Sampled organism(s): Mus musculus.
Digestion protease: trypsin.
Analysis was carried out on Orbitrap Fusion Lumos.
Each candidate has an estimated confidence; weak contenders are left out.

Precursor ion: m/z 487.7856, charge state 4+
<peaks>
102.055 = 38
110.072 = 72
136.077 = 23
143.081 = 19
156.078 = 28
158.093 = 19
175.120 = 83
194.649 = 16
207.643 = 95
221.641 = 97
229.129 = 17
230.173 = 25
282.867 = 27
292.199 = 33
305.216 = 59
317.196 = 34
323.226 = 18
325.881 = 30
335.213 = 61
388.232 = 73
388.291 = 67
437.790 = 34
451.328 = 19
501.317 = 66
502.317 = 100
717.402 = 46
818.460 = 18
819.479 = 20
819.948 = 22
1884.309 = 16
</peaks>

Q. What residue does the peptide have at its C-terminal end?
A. The residue is arginine (R).

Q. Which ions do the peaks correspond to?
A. 175.120 [y1], 317.196 [y3], 388.232 [y4], 501.317 [y5], 717.402 [y7], 221.641 [b1^2], 437.790 [b2^2], 292.199 [b2^3], 502.317 [b3^2], 335.213 [b3^3], 158.093 [y1-NH3], 229.129 [y2-NH3], 143.081 [int. AA], 102.055 [E immonium], 110.072 [H immonium], 305.216 [cleaved tag]

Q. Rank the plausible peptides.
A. (tmtpro)-HK(tmtpro)EVESELAAAR
Match confidence: confident
Lower-ranked matches: n/a

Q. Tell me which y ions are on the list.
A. y1, y3, y4, y5 and y7.